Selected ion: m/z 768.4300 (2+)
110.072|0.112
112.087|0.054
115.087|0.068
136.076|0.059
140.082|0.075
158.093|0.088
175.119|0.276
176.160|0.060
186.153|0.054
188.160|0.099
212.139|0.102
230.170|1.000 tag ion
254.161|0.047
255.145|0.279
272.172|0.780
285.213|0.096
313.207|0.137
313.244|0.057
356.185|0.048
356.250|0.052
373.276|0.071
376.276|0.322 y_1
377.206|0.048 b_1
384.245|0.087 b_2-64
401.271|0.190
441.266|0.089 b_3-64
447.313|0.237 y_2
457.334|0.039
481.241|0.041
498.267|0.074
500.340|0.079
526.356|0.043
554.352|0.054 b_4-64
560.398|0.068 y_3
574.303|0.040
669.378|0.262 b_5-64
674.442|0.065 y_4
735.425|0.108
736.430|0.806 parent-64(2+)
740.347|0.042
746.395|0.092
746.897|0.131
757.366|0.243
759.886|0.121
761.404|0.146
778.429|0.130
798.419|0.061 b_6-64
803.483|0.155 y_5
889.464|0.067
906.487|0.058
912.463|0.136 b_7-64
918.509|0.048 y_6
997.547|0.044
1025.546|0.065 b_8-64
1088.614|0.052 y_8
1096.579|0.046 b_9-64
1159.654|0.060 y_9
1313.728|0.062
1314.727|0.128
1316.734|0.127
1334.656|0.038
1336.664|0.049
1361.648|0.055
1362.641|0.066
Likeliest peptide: [TMT6plex]-M[Oxidation]AGLDENIAK[TMT6plex]
ID confidence: high, 90%
Chemical formula: C60[13C]8H116N14[15N]2O21S
Calculated mass: 1534.8431 Da
Cleavages seen: 8 of 9
Neutral mass: 1534.845 Da

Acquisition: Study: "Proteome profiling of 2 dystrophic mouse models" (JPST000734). Sample species: Mus musculus. The sample: strain: C57BL/6 background; material: tibialis anterior muscle; health: mixed: healthy and Duchenne muscular dystrophy models; multiplexed genotypes: wild type, mdx, mdx52 (3 mice each); fraction: IEF fraction 39. Protease for the digest: trypsin. Tandem mass spectra were obtained on Q Exactive by means of HCD fragmentation.